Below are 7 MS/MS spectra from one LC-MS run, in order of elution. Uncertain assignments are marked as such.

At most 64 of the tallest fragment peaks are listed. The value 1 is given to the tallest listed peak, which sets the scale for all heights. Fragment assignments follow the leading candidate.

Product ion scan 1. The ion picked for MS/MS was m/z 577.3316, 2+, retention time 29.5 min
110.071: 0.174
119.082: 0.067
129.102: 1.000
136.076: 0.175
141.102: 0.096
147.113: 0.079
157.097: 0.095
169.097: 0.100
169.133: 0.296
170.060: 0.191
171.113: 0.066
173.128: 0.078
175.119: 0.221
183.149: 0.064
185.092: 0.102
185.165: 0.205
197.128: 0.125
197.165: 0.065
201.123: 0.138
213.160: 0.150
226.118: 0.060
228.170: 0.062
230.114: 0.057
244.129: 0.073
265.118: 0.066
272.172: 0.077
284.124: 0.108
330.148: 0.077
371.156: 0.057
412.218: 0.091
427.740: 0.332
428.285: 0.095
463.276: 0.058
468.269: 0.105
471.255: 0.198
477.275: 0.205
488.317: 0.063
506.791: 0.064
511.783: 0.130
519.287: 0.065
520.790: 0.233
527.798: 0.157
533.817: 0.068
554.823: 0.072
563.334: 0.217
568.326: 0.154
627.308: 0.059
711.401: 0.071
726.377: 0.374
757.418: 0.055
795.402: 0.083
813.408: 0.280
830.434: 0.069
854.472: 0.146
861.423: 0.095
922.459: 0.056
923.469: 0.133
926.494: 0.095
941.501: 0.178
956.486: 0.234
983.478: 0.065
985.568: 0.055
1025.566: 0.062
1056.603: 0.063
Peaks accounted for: 147.113 = y1, 726.377 = y6, 854.472 = y7, 427.740 = y7++, 941.501 = y8, 471.255 = y8++, 527.798 = y9++, 213.160 = b2, 428.285 = b4, 129.102 = y1-H2O, 519.287 = y9-NH3++, 185.165 = a2, 568.326 = prec-H2O++, 110.071 = imm(H)
Ranking:
1) VISKP(+15.99)ISEHK [0.55]
2) VISKPISEH(+15.99)K [0.15]
These differ only in where the modification sits.

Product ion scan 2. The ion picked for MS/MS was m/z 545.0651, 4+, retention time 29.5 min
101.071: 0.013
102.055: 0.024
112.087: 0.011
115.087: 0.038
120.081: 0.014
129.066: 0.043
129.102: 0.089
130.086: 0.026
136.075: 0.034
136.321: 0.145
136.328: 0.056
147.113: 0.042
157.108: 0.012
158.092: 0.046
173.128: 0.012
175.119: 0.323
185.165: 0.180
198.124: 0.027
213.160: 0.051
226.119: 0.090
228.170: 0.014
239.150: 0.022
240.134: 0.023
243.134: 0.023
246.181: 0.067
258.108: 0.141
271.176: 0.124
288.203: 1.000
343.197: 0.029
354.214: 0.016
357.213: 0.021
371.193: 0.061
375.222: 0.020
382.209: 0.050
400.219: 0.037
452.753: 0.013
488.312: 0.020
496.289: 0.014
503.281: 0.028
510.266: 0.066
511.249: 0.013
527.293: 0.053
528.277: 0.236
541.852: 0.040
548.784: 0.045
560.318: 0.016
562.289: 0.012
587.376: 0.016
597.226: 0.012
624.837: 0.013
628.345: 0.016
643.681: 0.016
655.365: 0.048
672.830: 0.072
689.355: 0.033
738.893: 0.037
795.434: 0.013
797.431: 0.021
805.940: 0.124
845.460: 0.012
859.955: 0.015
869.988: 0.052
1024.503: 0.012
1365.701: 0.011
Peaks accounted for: 147.113 = y1, 246.181 = y2, 375.222 = y3, 488.312 = y4, 587.376 = y5, 845.460 = y7, 805.940 = y14++, 869.988 = y15++, 655.365 = y17+++, 213.160 = b2, 795.434 = b14++, 129.102 = y1-H2O, 130.086 = y1-NH3, 228.170 = y2-H2O, 357.213 = y3-H2O, 797.431 = y14-NH3++, 185.165 = a2, 354.214 = internal-PQK, 101.071 = imm(Q), 102.055 = imm(E), 112.087 = imm(R-NH3)
Ranking:
1) IVPQKPSRTPVQEEVIEVK isolated at M+1 [0.99]
PTMs: none
Share of listed intensity explained: 22%
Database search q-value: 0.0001
Species: Homo sapiens

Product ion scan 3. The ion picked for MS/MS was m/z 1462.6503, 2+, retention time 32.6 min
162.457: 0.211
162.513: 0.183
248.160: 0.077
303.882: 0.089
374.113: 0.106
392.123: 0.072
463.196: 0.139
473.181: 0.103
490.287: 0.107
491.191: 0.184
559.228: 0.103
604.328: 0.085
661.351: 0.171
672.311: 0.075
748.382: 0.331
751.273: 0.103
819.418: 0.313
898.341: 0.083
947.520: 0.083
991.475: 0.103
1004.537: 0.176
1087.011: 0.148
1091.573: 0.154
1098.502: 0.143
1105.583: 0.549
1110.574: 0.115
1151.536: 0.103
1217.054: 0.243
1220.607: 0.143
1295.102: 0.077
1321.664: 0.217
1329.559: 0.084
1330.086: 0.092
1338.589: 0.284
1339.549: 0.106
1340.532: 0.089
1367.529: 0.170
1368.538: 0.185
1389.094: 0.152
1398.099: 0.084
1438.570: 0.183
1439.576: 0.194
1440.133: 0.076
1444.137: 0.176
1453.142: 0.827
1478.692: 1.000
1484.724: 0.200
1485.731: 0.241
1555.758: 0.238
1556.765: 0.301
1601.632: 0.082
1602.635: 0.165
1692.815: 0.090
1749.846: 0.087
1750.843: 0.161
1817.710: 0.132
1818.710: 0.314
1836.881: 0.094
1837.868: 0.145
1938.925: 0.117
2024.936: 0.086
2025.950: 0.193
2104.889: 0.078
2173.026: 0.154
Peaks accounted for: 248.160 = y2, 490.287 = y4, 604.328 = y5, 661.351 = y6, 748.382 = y7, 819.418 = y8, 947.520 = y9, 1004.537 = y10, 1105.583 = y11, 1220.607 = y12, 1321.664 = y13, 1484.724 = y14, 1555.758 = y15, 1692.815 = y16, 1749.846 = y17, 1836.881 = y18, 2024.936 = y20, 392.123 = b4, 491.191 = b5, 751.273 = b7, 898.341 = b8, 1367.529 = b13, 1438.570 = b14, 1601.632 = b15, 1817.710 = b17, 374.113 = b4-H2O, 473.181 = b5-H2O, 1329.559 = b26-NH3++, 463.196 = a5, 1453.142 = prec-NH3++, 1368.538 = b13 13C, 1439.576 = b14 13C, 1485.731 = y14 13C, 1556.765 = y15 13C, 1602.635 = b15 13C, 1750.843 = y17 13C, 1818.710 = b17 13C, 2025.950 = y20 13C
Ranking:
1) SC(+57.02)SGVMEFSTSGHAYTDTGKASGNLETK isolated at M+2 [0.99]
PTMs: carbamidomethylation on C2
Share of listed intensity explained: 62%
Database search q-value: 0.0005
Species: Homo sapiens

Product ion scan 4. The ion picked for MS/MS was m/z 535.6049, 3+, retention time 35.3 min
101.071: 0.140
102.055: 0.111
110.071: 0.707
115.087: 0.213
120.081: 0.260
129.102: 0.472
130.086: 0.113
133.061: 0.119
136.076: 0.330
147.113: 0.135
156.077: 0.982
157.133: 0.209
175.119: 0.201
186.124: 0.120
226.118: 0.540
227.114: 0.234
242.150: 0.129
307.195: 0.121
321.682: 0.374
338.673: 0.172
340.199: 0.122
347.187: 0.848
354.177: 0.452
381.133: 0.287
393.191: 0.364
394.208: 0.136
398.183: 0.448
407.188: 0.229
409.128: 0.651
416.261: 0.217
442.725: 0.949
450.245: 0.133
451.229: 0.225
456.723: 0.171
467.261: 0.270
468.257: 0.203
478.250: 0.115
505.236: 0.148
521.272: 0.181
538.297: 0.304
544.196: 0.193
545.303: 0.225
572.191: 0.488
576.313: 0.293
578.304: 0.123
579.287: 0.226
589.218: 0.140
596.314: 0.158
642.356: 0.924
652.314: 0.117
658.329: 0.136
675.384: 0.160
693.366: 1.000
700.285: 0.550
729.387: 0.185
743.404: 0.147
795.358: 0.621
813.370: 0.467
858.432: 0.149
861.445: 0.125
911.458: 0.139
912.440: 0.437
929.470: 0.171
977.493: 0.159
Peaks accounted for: 156.077 = y1, 227.114 = y2, 340.199 = y3, 468.257 = y4, 596.314 = y5, 693.366 = y6, 347.187 = y6++, 409.128 = b4, 572.191 = b5, 700.285 = b6, 813.370 = b7, 407.188 = b7++, 912.440 = b8, 456.723 = b8++, 450.245 = y4-H2O, 451.229 = y4-NH3, 226.118 = y4-NH3++, 579.287 = y5-NH3, 338.673 = y6-NH3++, 795.358 = b7-H2O, 398.183 = b7-H2O++, 381.133 = a4, 544.196 = a5, 242.150 = internal-QL, 354.177 = internal-PQQ, 467.261 = internal-PQQL, 538.297 = internal-PQQLA, 101.071 = imm(Q), 110.071 = imm(H), 136.076 = imm(Y)
Ranking:
1) C(+39.99)GAHYKLVPQQLAH [0.70]

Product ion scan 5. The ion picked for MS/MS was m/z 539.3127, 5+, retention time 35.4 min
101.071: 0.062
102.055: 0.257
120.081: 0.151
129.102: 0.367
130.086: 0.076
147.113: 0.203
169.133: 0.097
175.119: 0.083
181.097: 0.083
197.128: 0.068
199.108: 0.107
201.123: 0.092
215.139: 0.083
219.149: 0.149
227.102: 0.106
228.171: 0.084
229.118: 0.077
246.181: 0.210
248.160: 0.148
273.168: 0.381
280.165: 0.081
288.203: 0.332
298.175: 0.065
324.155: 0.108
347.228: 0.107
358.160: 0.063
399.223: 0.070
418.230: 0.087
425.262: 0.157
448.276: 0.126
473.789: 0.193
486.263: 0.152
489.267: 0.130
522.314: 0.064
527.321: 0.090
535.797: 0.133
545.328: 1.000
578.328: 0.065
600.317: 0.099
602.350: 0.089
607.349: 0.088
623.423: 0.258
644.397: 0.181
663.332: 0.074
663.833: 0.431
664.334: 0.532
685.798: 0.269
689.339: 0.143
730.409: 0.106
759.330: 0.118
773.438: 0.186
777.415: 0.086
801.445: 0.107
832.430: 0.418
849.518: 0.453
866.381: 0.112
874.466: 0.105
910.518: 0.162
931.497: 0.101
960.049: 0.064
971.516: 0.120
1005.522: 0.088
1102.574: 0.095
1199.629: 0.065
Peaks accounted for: 147.113 = y1, 248.160 = y2, 347.228 = y3, 448.276 = y4, 545.328 = y5, 273.168 = y5++, 644.397 = y6, 773.438 = y7, 228.171 = b2, 623.423 = b6, 849.518 = b8, 425.262 = b8++, 473.789 = b9++, 522.314 = b10++, 910.518 = b17++, 607.349 = b17+++, 960.049 = b18++, 129.102 = y1-H2O, 130.086 = y1-NH3, 527.321 = y5-H2O, 280.165 = internal-VPT-H2O, 298.175 = internal-VPT, 324.155 = internal-PEP, 358.160 = internal-VEE, 399.223 = internal-PTVT, 102.055 = imm(E)
Ranking:
1) VKKPAVPEPPPPKPVEEVEVPTVTK isolated at M+1 [0.99]
PTMs: none
Share of listed intensity explained: 48%
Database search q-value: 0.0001
Species: Homo sapiens

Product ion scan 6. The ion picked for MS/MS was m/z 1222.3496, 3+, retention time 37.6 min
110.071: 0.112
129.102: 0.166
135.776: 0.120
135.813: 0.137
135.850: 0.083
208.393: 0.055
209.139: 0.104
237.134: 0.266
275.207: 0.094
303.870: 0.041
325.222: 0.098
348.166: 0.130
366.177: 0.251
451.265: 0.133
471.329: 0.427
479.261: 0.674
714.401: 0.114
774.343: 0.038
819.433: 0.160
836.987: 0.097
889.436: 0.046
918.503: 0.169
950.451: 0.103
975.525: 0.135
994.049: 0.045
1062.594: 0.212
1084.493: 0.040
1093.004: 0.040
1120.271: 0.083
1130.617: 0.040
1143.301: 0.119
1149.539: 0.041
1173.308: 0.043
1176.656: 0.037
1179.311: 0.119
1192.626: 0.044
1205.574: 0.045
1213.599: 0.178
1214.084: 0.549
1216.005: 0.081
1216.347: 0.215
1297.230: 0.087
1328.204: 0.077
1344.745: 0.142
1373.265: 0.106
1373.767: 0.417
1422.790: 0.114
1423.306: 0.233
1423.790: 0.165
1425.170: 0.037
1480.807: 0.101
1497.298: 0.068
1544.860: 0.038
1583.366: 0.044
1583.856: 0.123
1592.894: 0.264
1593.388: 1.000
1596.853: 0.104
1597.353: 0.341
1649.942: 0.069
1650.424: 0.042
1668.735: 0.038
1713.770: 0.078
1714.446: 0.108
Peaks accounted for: 275.207 = y2, 471.329 = y4, 836.987 = y15++, 1344.745 = y25++, 1373.265 = y26++, 1422.790 = y27++, 1592.894 = y30++, 237.134 = b2, 366.177 = b3, 479.261 = b4, 819.433 = b7, 918.503 = b8, 975.525 = b9, 1596.853 = b30++, 129.102 = y1-H2O, 348.166 = b3-H2O, 209.139 = a2, 451.265 = a4, 1216.005 = prec-NH3+++, 325.222 = internal-PVK, 110.071 = imm(H), 1216.347 = prec-NH3+++ 13C, 1373.767 = y26++ 13C, 1593.388 = y30++ 13C, 1597.353 = b30++ 13C
Ranking:
1) HVEIPKDVGPPPPVSKPSEPRPSPEPQISIPVKK isolated at M+2 [0.85]
2) HVEIPKDVGPPPPVSKPSEPRPSPEPQ(+0.98)ISIPVKK isolated at M+1 [0.05]
The 1 Da shift has two readings: isotope or deamidation.
PTMs: none
Share of listed intensity explained: 61%
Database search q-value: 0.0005
Species: Homo sapiens

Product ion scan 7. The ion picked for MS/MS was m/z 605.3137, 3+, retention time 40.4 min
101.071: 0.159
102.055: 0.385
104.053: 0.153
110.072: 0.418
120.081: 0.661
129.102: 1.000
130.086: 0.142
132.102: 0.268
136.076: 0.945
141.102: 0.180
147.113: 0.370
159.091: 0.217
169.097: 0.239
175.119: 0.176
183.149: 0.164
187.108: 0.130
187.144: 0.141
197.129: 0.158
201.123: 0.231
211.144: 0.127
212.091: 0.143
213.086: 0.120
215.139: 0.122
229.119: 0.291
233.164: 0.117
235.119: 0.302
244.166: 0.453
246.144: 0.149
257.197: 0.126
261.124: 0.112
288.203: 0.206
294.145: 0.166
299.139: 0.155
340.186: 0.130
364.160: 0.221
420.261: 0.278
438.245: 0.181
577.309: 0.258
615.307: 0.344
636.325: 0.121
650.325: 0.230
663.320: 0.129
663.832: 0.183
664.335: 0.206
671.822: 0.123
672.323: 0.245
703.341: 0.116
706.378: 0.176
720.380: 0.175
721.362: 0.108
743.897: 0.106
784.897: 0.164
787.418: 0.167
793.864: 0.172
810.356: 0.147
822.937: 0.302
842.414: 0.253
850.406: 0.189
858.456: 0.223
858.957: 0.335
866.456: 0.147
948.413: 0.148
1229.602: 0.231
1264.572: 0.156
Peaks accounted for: 132.102 = y1, 246.144 = y2, 257.197 = b2, 129.102 = b2++, 420.261 = b3, 866.456 = b6, 1229.602 = b9, 615.307 = b9++, 663.832 = b10++, 720.380 = b11++, 784.897 = b12++, 229.119 = y2-NH3, 340.186 = internal-Q(+0.98)PI, 364.160 = internal-PHQ(+0.98), 703.341 = internal-PHQ(+0.98)PIE, 810.356 = internal-PYWPHQ(+0.98), 102.055 = imm(E), 110.072 = imm(H), 136.076 = imm(Y), 159.091 = imm(W), 664.335 = b10++ 13C
Ranking:
1) KKYPYWPHQ(+0.98)PIENL [0.95]
PTMs: deamidation on Q9
Share of listed intensity explained: 42%
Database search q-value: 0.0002
Species: Homo sapiens

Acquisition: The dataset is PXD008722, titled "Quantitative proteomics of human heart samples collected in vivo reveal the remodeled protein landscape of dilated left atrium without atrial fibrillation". Species sampled: Homo sapiens. Recorded for this sample: material: right atrium biopsy; clinical group: mitral valve regurgitation; fraction: 10. The proteins underwent trypsin digestion. Instrument: Q Exactive (fragmentation by HCD).